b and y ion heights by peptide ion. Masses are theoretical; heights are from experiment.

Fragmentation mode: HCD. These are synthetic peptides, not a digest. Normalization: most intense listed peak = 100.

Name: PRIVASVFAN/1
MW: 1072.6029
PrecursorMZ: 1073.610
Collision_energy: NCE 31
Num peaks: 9
204.098 9 y2
254.161 46 b2
367.245 16 b3
466.314 21 b4
537.351 17 b5
723.451 27 b7
870.520 31 b8
941.557 100 b9
976.557 9 y9

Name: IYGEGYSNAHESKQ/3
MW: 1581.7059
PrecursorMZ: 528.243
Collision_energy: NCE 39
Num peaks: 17
147.076 100 y1
275.171 25 y2
277.155 25 b2
334.176 8 b3
362.203 29 y3
450.712 14 y8++
491.246 17 y4
560.755 12 y10++
628.305 49 y5
653.787 10 y12++
699.342 23 y6
813.385 17 y7
884.378 7 b8
900.417 51 y8
1063.480 8 y9
1120.502 30 y10
1306.566 5 y12

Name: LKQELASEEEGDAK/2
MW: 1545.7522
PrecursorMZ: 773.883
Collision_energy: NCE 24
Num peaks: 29
147.113 11 y1
218.150 65 y2
242.186 82 b2
333.177 4 y3
370.245 37 b3
390.198 17 y4
499.287 27 b4
519.241 14 y5
524.743 2 y10++
607.799 19 b11++
612.372 44 b5
648.284 17 y6
653.294 26 y12++
665.312 3 b12++
683.409 40 b6
717.341 63 y13++
770.441 9 b7
777.326 20 y7
864.358 75 y8
899.483 9 b8
935.395 100 y9
1028.526 10 b9
1048.479 48 y10
1157.568 11 b10
1177.522 57 y11
1214.590 4 b11
1305.580 90 y12
1329.617 43 b12
1400.654 10 b13

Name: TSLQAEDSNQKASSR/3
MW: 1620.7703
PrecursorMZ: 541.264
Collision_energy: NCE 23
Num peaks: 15
175.119 2 y1
189.087 21 b2
302.171 4 b3
395.712 1 y7++
420.220 2 y4
430.230 9 b4
439.228 12 y8++
496.741 10 y9++
501.267 5 b5
561.263 32 y10++
596.781 100 y11++
630.309 2 b6
660.811 90 y12++
717.353 72 y13++
760.869 12 y14++

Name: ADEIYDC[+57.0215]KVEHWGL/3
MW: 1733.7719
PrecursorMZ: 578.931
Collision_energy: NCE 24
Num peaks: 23
132.102 4 y1
187.071 46 b2
189.123 2 y2
316.114 32 b3
370.690 1 y6++
375.203 8 y3
429.198 6 b4
434.737 1 y7++
512.262 5 y4
514.753 20 y8++
572.266 20 y9++
592.261 1 b5
641.304 5 y5
653.798 100 y10++
680.796 4 b11++
710.340 48 y11++
740.373 4 y6
774.861 66 y12++
832.375 36 y13++
868.468 2 y7
1028.498 3 y8
1143.525 4 y9
1306.589 2 y10

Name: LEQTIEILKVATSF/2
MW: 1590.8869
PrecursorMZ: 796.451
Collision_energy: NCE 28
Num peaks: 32
166.086 29 y1
243.134 49 b2
253.118 85 y2
354.166 33 y3
371.193 55 b3
425.203 11 y4
472.240 61 b4
504.292 1 y9++
524.271 11 y5
534.819 4 b9++
584.353 8 b10++
585.324 35 b5
611.358 2 y11++
619.871 5 b11++
652.366 72 y6
670.395 6 b12++
675.387 12 y12++
713.911 3 b13++
714.367 29 b6
765.451 58 y7
827.451 25 b7
878.535 39 y8
940.535 14 b8
1007.577 100 y9
1068.630 4 b9
1120.661 27 y10
1167.698 19 b10
1221.709 23 y11
1238.735 23 b11
1339.783 11 b12
1349.767 7 y12
1426.815 1 b13

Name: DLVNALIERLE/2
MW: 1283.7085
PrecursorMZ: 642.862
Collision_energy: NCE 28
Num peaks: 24
148.060 6 y1
229.118 100 b2
261.145 9 y2
328.187 32 b3
330.190 1 y5++
386.732 1 y6++
417.246 20 y3
422.250 1 y7++
442.230 10 b4
479.272 2 y8++
512.793 7 b9++
513.267 34 b5
528.806 6 y9++
546.288 49 y4
626.351 12 b6
659.372 79 y5
739.435 3 b7
772.456 69 y6
843.493 37 y7
868.477 1 b8
957.536 85 y8
1024.579 7 b9
1056.605 16 y9
1137.663 3 b10

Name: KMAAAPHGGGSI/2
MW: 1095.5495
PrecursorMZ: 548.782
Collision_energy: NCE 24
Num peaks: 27
132.102 3 y1
219.134 6 y2
260.143 31 b2
276.155 2 y3
331.180 16 b3
333.177 3 y4
354.187 4 b7++
382.697 8 b8++
390.198 26 y5
402.217 21 b4
411.208 11 b9++
439.719 24 b10++
473.254 64 b5
483.235 78 b11++
484.735 9 y11++
527.257 12 y6
570.307 4 b6
624.310 97 y7
695.347 34 y8
707.366 37 b7
764.387 5 b8
766.384 28 y9
821.409 1 b9
837.421 100 y10
878.430 2 b10
965.462 2 b11
968.462 99 y11

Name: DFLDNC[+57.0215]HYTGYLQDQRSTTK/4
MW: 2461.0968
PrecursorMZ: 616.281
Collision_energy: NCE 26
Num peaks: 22
147.113 1 y1
248.160 1 y2
263.103 23 b2
360.704 5 y6++
376.187 2 b3
418.217 1 y7++
491.214 1 b4
538.788 1 y9++
566.613 1 y14+++
619.956 4 y15+++
648.831 3 y11++
657.971 11 y16+++
696.313 54 y17+++
699.355 4 y12++
720.400 1 y6
734.008 100 y18+++
780.886 4 y13++
783.031 1 y19+++
835.427 1 y7
849.416 3 y14++
963.485 1 y8
986.453 1 y16++

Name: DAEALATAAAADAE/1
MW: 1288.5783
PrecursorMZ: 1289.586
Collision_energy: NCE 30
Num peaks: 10
187.071 16 b2
316.114 37 b3
387.151 100 b4
476.199 6 y5
500.235 69 b5
571.272 85 b6
672.320 43 b7
743.357 45 b8
814.394 62 b9
885.431 22 b10

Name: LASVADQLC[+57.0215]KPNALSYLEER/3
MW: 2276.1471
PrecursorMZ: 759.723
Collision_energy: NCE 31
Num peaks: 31
175.119 19 y1
185.128 73 b2
272.160 47 b3
304.162 25 y2
371.229 9 b4
433.204 11 y3
442.266 3 b5
546.288 15 y4
557.293 4 b6
596.304 16 y10++
660.351 24 y11++
684.851 2 b13++
685.352 7 b7
709.352 21 y5
740.367 28 y12++
796.384 51 y6
796.909 19 y13++
860.938 20 y14++
909.468 21 y7
918.451 42 y15++
953.970 79 y16++
958.466 2 b9
980.505 13 y8
1003.504 14 y17++
1047.020 44 y18++
1082.539 19 y19++
1094.548 7 y9
1191.600 100 y10
1319.695 13 y11
1479.726 13 y12
1592.810 2 y13

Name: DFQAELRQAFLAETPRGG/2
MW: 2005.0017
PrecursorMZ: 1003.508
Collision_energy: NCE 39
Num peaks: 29
133.061 4 y2
263.103 37 b2
289.162 6 y3
386.215 66 y4
391.161 54 b3
462.198 39 b4
487.262 70 y5
530.265 12 b9++
591.241 19 b5
603.799 5 b10++
616.305 11 y6
651.849 11 y12++
687.342 28 y7
704.325 7 b6
708.391 60 y13++
800.426 24 y8
808.431 8 y15++
860.426 18 b7
872.460 10 y16++
937.481 17 b16++
945.995 100 y17++
947.495 29 y9
1018.532 36 y10
1059.522 13 b9
1146.590 42 y11
1206.590 15 b10
1319.674 7 b11
1390.711 6 b12
1519.754 9 b13

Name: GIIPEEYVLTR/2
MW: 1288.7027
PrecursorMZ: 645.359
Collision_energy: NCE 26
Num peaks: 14
171.113 8 b2
175.119 1 y1
276.167 1 y2
284.197 8 b3
389.251 2 y3
488.319 2 y4
503.764 100 y8++
560.306 14 y9++
639.335 1 b6
651.382 3 y5
780.425 8 y6
909.468 5 y7
1006.520 71 y8
1119.604 2 y9